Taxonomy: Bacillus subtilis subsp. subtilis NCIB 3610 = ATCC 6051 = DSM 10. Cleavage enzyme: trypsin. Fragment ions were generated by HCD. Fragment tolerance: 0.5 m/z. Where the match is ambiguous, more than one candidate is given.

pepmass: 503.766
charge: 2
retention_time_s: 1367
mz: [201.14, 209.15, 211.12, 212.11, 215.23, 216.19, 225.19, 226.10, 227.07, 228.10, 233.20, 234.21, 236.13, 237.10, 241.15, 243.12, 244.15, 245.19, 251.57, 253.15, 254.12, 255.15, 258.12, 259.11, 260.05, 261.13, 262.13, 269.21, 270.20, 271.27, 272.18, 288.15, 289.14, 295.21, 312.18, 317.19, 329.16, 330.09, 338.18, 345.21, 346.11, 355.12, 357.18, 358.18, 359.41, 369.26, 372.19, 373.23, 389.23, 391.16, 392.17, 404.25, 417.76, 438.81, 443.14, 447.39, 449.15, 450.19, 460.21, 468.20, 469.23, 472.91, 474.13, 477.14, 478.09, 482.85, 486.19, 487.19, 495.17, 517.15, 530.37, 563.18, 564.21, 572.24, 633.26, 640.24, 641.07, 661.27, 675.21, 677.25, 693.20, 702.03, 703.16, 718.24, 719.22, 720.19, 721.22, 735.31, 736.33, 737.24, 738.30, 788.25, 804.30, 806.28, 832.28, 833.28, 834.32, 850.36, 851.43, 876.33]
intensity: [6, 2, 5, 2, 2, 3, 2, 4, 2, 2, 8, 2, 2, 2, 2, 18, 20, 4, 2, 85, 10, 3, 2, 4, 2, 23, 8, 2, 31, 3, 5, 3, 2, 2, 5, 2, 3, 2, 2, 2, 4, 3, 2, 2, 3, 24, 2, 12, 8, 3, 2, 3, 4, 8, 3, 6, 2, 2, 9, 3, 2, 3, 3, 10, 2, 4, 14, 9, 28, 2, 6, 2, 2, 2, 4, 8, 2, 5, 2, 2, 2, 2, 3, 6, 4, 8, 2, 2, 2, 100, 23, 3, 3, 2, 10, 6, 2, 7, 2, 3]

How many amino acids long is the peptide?
Number of residues: 8.

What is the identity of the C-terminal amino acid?
Arginine, symbol R.

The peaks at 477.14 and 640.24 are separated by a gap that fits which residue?
Spacing 163.10 -> tyrosine (Y), residue mass 163.06.

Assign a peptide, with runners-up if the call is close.
#1 LRPYMGNR (firm)

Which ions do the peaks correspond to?
346.11 (y3), 477.14 (y4), 640.24 (y5), 737.24 (y6), 369.26 (y6++), 270.20 (b2), 661.27 (b5), 718.24 (b6), 832.28 (b7), 460.21 (y4-NH3), 720.19 (y6-NH3), 876.33 (y7-NH3), 253.15 (b2-NH3), 478.09 (y4 isotope), 641.07 (y5 isotope), 721.22 (y6-NH3 isotope), 738.30 (y6 isotope), 833.28 (b7 isotope)

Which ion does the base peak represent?
Ion: y6. m/z: 737.24. Corresponds to the last 6 residues (PYMGNR), charge 1+.

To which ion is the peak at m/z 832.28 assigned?
The identity of the m/z 832.28 peak is b7: the first 7 residues (LRPYMGN), charge 1+.

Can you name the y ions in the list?
y3, y4, y5 and y6.